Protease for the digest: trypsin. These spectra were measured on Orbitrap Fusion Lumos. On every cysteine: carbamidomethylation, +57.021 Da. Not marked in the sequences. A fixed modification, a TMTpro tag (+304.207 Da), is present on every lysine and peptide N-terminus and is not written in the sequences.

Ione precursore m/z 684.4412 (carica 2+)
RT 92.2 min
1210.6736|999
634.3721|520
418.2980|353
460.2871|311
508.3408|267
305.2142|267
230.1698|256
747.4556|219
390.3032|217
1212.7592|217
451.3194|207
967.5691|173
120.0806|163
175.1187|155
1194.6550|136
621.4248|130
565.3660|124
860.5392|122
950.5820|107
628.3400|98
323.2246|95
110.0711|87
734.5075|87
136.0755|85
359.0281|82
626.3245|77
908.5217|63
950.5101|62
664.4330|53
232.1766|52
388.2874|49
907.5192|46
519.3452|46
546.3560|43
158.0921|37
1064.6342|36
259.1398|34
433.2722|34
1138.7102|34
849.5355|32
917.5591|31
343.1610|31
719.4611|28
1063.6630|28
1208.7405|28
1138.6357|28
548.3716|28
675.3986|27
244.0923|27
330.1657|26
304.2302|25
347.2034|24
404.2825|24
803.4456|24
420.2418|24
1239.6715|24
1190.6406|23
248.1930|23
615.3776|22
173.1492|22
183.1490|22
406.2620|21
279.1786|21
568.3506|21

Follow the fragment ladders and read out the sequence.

The precursor sits at m/z 684.4412 with charge 2+, so the neutral mass is 1366.868 Da.

In the y series, reading runs from the C-terminus and begins at water plus a proton (19.018):
y1 451.3194: +432.3016 = K(+304.21)
y2 508.3408: +57.0214 = G
y3 621.4248: +113.0840 = L/I
y4 734.5075: +113.0827 = L/I
y5 849.5355: +115.0280 = D
y6 950.5820: +101.0465 = T
MH+ minus the last y ion: 417.29 = L/I with the terminal +304.21

Take a proton (1.007) as the start and read the b series from the N-terminus:
b1 418.2980: +417.2907 = L/I with the terminal +304.21
b2 519.3452: +101.0472 = T
b3 634.3721: +115.0269 = D
b4 747.4556: +113.0835 = L/I
b5 860.5392: +113.0836 = L/I
b6 917.5591: +57.0199 = G
MH+ minus water minus the last b ion: 432.31 = K(+304.21)

With a calculated mass of 1366.868 Da, ITDIIGK is the matched peptide. Telling L from I takes more than these masses.

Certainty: high, 95%
Labelled peaks:
451.3194 y1
508.3408 y2
621.4248 y3
734.5075 y4
849.5355 y5
950.5820 y6
418.2980 b1
519.3452 b2
634.3721 b3
747.4556 b4
860.5392 b5
917.5591 b6
390.3032 a1
719.4611 a4
330.1657 internal TDI
305.2142 tag ion